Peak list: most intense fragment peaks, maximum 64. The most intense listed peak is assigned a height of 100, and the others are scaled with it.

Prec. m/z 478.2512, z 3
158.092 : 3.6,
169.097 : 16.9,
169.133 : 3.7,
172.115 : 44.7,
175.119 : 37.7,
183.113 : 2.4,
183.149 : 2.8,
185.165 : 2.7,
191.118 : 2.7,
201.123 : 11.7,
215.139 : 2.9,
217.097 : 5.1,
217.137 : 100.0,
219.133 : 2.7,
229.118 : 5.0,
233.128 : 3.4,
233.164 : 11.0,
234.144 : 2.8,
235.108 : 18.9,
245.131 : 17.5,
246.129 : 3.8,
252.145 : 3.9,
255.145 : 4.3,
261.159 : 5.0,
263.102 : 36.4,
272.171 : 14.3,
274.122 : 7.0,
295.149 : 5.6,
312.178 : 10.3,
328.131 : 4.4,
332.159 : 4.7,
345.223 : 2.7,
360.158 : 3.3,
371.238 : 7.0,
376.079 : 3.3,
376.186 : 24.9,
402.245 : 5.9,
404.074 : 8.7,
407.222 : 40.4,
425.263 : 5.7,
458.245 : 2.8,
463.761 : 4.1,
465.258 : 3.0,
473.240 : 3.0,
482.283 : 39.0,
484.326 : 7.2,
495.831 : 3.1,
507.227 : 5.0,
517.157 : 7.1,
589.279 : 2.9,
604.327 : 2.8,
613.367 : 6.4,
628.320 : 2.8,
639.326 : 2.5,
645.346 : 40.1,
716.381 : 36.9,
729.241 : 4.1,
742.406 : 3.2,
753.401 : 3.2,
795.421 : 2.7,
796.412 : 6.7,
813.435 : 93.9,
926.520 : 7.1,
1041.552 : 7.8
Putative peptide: MLFDLPAYGLHR [0.99]
Elemental formula: C67H101N17O16S
Precursor error: -1.1 ppm
Bond coverage: 10 of 11
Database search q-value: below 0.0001
Protein: Purine nucleoside phosphorylase (SPO0906, Q5LUZ6)
What each peak is:
158.092 : 3.6 (y1-NH3),
169.097 : 16.9 (internal PA),
169.133 : 3.7 (unknown),
172.115 : 44.7 (unknown),
175.119 : 37.7 (y1),
183.113 : 2.4 (unknown),
183.149 : 2.8 (unknown),
185.165 : 2.7 (unknown),
191.118 : 2.7 (unknown),
201.123 : 11.7 (internal DL-CO),
215.139 : 2.9 (unknown),
217.097 : 5.1 (unknown),
217.137 : 100.0 (a2),
219.133 : 2.7 (unknown),
229.118 : 5.0 (internal DL),
233.128 : 3.4 (y4-NH3^2+),
233.164 : 11.0 (internal LF-CO),
234.144 : 2.8 (unknown),
235.108 : 18.9 (internal AY),
245.131 : 17.5 (b2),
246.129 : 3.8 (unknown),
252.145 : 3.9 (unknown),
255.145 : 4.3 (unknown),
261.159 : 5.0 (internal LF),
263.102 : 36.4 (internal FD),
272.171 : 14.3 (unknown),
274.122 : 7.0 (unknown),
295.149 : 5.6 (y2-NH3),
312.178 : 10.3 (y2),
328.131 : 4.4 (unknown),
332.159 : 4.7 (internal PAY),
345.223 : 2.7 (unknown),
360.158 : 3.3 (unknown),
371.238 : 7.0 (unknown),
376.079 : 3.3 (unknown),
376.186 : 24.9 (internal LFD),
402.245 : 5.9 (unknown),
404.074 : 8.7 (unknown),
407.222 : 40.4 (y7^2+),
425.263 : 5.7 (y3),
458.245 : 2.8 (unknown),
463.761 : 4.1 (y8^2+),
465.258 : 3.0 (y4-NH3),
473.240 : 3.0 (internal FDLP),
482.283 : 39.0 (y4),
484.326 : 7.2 (unknown),
495.831 : 3.1 (unknown),
507.227 : 5.0 (b4),
517.157 : 7.1 (unknown),
589.279 : 2.9 (unknown),
604.327 : 2.8 (unknown),
613.367 : 6.4 (unknown),
628.320 : 2.8 (y5-NH3),
639.326 : 2.5 (internal PAYGLH),
645.346 : 40.1 (y5),
716.381 : 36.9 (y6),
729.241 : 4.1 (unknown),
742.406 : 3.2 (unknown),
753.401 : 3.2 (unknown),
795.421 : 2.7 (unknown),
796.412 : 6.7 (y7-NH3),
813.435 : 93.9 (y7),
926.520 : 7.1 (y8),
1041.552 : 7.8 (y9)

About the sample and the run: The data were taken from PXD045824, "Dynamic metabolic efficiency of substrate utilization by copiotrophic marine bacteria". The study's record names Alteromonas macleodii and Ruegeria pomeroyi DSS-3. Conditions of this sample: strain: DSS-3; material: cells; medium: acetate. The protein sample was treated with trypsin for digestion. The peptides were measured on Orbitrap Fusion.